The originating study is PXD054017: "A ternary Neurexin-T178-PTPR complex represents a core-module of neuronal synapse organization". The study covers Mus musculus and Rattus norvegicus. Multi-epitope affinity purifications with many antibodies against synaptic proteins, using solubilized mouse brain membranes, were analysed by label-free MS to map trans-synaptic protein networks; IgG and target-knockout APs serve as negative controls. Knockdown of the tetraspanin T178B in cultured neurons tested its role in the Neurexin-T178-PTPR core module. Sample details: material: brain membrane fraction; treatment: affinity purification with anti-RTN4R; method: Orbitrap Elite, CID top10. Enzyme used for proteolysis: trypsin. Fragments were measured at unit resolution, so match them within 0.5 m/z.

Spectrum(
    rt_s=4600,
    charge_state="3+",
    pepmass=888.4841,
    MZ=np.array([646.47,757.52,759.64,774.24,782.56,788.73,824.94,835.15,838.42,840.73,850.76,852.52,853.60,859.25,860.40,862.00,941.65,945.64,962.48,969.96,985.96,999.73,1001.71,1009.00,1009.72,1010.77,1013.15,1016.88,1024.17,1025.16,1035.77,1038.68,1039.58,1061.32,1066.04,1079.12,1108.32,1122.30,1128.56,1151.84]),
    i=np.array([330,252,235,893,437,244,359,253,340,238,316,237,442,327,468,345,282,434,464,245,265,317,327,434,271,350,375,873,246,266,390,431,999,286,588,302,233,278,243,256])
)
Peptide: [+57.0215]-LQLEQIQQLQQQLQLQLEEQK, 0.35
Observed mass: 2662.430 Da
Ion assignments:
* 646.47 = y5+
* 1128.56 = y9+
* 941.65 = y15++
* 782.56 = b6+
* 1038.68 = b8+
* 1151.84 = b9+
* 824.94 = b13++
* 945.64 = b15++
* 1009.72 = b16++
* 1066.04 = b17++
* 759.64 = b12-H2O++